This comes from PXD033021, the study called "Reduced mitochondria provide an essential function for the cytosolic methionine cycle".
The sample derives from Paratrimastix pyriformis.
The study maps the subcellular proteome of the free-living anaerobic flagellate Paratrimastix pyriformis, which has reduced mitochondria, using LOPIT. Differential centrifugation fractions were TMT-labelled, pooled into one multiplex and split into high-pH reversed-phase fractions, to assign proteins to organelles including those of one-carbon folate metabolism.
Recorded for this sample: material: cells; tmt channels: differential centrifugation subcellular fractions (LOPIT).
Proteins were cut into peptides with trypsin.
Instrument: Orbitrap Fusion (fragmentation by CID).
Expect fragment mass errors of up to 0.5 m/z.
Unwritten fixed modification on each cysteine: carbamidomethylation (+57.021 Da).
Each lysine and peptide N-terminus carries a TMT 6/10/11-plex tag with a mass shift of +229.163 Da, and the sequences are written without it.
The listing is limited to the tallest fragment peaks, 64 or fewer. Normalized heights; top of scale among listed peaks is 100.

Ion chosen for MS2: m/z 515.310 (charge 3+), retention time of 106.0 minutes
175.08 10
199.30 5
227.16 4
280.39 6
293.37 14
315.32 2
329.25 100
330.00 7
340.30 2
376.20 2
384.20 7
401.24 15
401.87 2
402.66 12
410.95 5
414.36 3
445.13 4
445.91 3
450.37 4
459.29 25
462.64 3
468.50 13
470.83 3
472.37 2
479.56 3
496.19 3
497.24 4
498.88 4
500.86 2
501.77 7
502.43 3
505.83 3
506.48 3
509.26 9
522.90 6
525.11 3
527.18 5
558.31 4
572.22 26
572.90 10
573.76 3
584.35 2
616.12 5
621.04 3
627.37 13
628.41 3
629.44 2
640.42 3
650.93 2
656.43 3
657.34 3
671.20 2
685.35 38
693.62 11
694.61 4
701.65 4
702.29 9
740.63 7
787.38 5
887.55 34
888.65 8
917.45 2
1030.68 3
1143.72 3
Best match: RVGDFLLLPER (confidence 0.99)
Intensity explained: 62% | Bond coverage: 8 of 10 | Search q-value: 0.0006 | From protein: Multidrug resistance-associated protein (PAPYR_3321, A0ABQ8UMA8) | Observed mass: 1542.908 Da | Order taken from the database: R1-G3
Assigned peaks:
175.08  y1
329.25  b4²⁺
384.20  y3-NH3
401.24  y3
402.66  b5²⁺
459.29  b6²⁺
497.24  y4-NH3
501.77  y8²⁺
509.26  p-H2O³⁺
572.22  b8²⁺
621.04  b9²⁺
627.37  y5
628.41  y5 iso1
640.42  b4-NH3
685.35  b10²⁺
887.55  y7
888.65  y7 iso1
1030.68  b7
1143.72  b8